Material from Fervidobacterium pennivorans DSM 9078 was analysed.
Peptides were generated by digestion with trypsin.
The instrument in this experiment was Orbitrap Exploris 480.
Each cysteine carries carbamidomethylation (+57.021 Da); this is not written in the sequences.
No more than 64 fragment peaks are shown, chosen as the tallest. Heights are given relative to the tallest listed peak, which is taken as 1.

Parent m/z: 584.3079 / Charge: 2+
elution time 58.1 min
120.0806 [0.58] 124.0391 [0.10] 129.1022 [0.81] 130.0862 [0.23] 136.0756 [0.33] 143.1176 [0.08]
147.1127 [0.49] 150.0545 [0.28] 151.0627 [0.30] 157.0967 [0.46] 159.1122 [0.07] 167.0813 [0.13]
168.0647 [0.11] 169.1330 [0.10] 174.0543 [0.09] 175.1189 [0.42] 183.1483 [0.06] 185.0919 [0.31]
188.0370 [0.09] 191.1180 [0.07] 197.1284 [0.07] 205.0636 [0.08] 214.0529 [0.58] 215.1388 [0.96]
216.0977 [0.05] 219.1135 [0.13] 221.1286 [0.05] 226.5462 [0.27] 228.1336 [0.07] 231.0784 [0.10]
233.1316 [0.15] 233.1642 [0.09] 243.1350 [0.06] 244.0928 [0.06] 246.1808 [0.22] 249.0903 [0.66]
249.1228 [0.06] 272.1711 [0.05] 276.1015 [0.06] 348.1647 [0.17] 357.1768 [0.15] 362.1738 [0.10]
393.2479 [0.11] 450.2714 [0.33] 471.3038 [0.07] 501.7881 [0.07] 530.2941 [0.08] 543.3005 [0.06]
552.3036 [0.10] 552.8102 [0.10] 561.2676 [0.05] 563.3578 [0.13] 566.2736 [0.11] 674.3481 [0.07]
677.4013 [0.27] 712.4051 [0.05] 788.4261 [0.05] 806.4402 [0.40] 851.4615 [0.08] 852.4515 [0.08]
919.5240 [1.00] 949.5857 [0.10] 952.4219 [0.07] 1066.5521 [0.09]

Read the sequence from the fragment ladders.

The neutral mass calculated from the precursor m/z 584.3079 and charge 2+ is 1166.601 Da.

Start at 19.018 (water plus a proton) and follow the y series from the C-terminus:
y1 147.1127: +128.0949 = K
y2 246.1808: +99.0681 = V
y3 393.2479: +147.0671 = F
y4 450.2714: +57.0235 = G
y5 563.3578: +113.0864 = L/I
y6 677.4013: +114.0435 = N
y7 806.4402: +129.0389 = E
y8 919.5240: +113.0838 = L/I
y9 1066.5521: +147.0281 = M(+15.99)
Intact peptide (MH+) less the final y ion: 101.06 = T

b ions read from the N-terminal end; the starting point is a proton (1.007):
b2 249.0903: +248.0830 = a gap that fits M(+15.99) + T (order open)
b3 362.1738: +113.0835 = L/I

The sequence assigned to this spectrum is TM(+15.99)LENIGFVK, and its computed mass is 1166.601 Da. The mass differences alone cannot distinguish L from I.

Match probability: 0.99
Assignments: y8 = 919.5240 | y1-H2O = 129.1022 | b2 = 249.0903 | immonium F = 120.0806 | y1 = 147.1127 | y7 = 806.4402 | y4 = 450.2714 | b2-CH4SO = 185.0919 | y6 = 677.4013 | y1-NH3 = 130.0862 | y2 = 246.1808 | int. LEN = 357.1768 | y5 = 563.3578 | y3 = 393.2479 | b3 = 362.1738 | b2-H2O = 231.0784 | y9 = 1066.5521 | y7-H2O = 788.4261